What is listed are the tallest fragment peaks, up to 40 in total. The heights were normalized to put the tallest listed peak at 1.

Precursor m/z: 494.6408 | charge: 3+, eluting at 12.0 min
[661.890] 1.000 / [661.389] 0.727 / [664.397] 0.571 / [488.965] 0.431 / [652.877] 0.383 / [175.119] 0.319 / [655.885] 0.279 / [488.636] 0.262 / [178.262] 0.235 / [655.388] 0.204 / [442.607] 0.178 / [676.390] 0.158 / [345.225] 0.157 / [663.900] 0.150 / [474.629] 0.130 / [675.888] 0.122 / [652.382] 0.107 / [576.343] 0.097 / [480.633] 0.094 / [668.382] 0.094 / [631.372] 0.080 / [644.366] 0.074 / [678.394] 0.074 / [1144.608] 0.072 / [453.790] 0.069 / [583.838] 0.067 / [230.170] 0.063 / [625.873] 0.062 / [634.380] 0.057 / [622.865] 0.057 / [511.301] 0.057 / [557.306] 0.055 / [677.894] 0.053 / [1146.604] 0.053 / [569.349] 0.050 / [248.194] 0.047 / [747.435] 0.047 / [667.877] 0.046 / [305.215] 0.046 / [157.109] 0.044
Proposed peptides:
1. [+304.2071]-RDK[+304.2071]EGIR - 95%
PTMs: a TMTpro tag on the N-terminus and a TMTpro tag on K3
Calculated monoisotopic mass: 1480.8971 Da
Precursor error: +2.3 ppm
Explained intensity: 22%
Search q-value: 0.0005
Measured neutral mass: 1480.901 Da
Annotation: 175.119: y1, 345.225: y3, 453.790: y5^2+, 511.301: y6^2+, 576.343: b2, 569.349: b4^2+, 157.109: y1-H2O, 488.636: prec-H2O^3+, 488.965: prec-NH3^3+, 305.215: intact tag

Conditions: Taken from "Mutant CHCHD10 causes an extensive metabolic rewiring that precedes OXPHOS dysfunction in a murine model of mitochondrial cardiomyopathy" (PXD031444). Species: Mus musculus. Sample details: material: heart. Cleaved with trypsin. Recorded with HCD fragmentation (instrument: Orbitrap Fusion Lumos).